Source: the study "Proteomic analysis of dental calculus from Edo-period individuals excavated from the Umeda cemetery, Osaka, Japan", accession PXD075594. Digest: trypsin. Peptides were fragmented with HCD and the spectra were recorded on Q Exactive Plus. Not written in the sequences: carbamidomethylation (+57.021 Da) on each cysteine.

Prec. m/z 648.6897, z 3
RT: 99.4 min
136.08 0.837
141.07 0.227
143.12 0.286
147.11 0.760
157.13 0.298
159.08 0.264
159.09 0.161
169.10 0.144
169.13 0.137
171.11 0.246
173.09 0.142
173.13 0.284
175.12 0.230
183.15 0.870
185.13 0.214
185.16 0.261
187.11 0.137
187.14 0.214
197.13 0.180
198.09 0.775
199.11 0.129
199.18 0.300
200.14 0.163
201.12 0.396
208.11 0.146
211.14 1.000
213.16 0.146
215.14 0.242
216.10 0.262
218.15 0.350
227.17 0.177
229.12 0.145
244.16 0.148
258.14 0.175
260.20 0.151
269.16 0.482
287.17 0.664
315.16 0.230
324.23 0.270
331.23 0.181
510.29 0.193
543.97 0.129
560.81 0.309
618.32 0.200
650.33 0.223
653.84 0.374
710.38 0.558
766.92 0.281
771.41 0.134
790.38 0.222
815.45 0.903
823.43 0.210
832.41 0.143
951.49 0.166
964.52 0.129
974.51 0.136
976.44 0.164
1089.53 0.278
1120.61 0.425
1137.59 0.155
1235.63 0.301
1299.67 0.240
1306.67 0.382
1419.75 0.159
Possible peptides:
* GTGVPLIADGGIRFSGDIAK: very strong, 99%
PTMs: none
Molecular formula: C86H142N24O27
Calculated mass: 1943.0476 Da
Precursor mass error: -0.2 ppm
Intensity explained: 47%
Bond coverage: 11 of 19
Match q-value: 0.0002
Precursor neutral mass: 1943.047 Da
Peaks accounted for:
147.11,y1
218.15,y2
331.23,y3
1120.61,y11
560.81,y11++
1235.63,y12
618.32,y12++
1306.67,y13
653.84,y13++
1419.75,y14
710.38,y14++
766.92,y15++
815.45,y16++
159.08,b2
216.10,b3
315.16,b4
200.14,y2-H2O
201.12,y2-NH3
141.07,b2-H2O
198.09,b3-H2O
287.17,a4
258.14,internal-TGV
324.23,internal-PLI
510.29,internal-PLIAD